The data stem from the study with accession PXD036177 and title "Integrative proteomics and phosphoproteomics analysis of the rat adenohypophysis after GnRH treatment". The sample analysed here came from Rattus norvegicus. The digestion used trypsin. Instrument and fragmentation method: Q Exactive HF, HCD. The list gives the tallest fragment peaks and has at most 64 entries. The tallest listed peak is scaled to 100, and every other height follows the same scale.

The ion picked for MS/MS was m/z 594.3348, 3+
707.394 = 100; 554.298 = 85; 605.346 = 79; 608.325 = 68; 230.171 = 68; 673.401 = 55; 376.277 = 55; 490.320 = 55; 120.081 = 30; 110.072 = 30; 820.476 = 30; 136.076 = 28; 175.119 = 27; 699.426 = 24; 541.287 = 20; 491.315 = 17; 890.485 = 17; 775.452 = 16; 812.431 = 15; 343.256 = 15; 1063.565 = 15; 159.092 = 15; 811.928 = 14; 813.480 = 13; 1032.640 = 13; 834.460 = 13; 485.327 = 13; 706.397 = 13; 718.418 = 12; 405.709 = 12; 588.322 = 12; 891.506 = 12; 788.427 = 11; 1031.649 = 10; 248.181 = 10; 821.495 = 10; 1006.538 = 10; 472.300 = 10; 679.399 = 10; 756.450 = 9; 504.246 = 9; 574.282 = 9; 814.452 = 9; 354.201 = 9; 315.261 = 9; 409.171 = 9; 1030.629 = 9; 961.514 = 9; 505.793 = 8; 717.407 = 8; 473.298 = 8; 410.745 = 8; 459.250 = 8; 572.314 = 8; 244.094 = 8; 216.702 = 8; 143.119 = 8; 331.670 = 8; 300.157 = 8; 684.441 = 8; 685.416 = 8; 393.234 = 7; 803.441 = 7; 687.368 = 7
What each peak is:
y1 +K[TMT6plex]	376.277
y2 +N	490.320
y3 +D	605.346
y5 +GL	775.452
y6 +N[Deamidated]	890.485
y7 +A	961.514
b1 +[TMT6plex]-Y	393.234
b3 +SQ	608.325
b4 +V	707.394
b5 +L	820.476
b7 +AN[Deamidated]	1006.538
b8 +G	1063.565
y2-NH3	473.298
a4	679.399
internal AN[Deamidated]G	244.094
internal LAN[Deamidated]	300.157
Imm-Y	136.076
cleaved tag	230.171
Putative peptide: [TMT6plex]-YSQVLAN[Deamidated]GLDNK[TMT6plex] [99%]
Share of listed intensity explained: 47% | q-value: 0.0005